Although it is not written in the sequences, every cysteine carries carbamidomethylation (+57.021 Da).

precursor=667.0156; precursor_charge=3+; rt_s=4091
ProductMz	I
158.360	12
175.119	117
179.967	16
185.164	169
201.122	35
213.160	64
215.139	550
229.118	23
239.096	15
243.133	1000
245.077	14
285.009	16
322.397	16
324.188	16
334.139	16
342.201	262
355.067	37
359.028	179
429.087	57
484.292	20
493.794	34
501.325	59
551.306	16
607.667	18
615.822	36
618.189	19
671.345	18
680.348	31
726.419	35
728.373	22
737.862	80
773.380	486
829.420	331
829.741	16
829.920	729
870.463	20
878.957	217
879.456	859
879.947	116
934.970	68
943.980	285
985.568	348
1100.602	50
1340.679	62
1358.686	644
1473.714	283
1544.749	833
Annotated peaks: 175.119 (y1 +R); 501.325 (y4 +AVR); 985.568 (y8); 1100.602 (y9 +D); 1358.686 (y11 +EE); 1473.714 (y12 +D); 1544.749 (y13 +A); 829.420 (y14++ +I); 878.957 (y15++ +V); 243.133 (b2 +IE); 342.201 (b3 +V); 484.292 (y4-NH3); 726.419 (y6-NH3); 1340.679 (y11-H2O); 934.970 (y16-NH3++); 324.188 (b3-H2O); 215.139 (a2); 185.164 (internal-VI-CO); 201.122 (internal-EV-CO); 213.160 (internal-VI); 229.118 (internal-EV); 245.077 (internal-DE)
Rank 1: IEVIADEEDEIIEAVRR (almost certain, 99%)
Molecular formula: C85H143N23O32
Calculated mass: 1998.0269 Da
Backbone bonds with an ion: 9 of 16
Protein's organism: Sordaria macrospora
Precursor neutral mass: 1998.025 Da

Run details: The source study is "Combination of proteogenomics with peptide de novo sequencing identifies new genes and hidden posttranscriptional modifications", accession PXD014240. Sample origin: Sordaria macrospora. Conditions of this sample: strain: R19027 (wild type); genotype: wild type; genome: PRJNA391581; material: mycelium; time: 7 days; medium: BMM liquid medium; method: trypsin digestion, pH 8. For digestion, trypsin was used.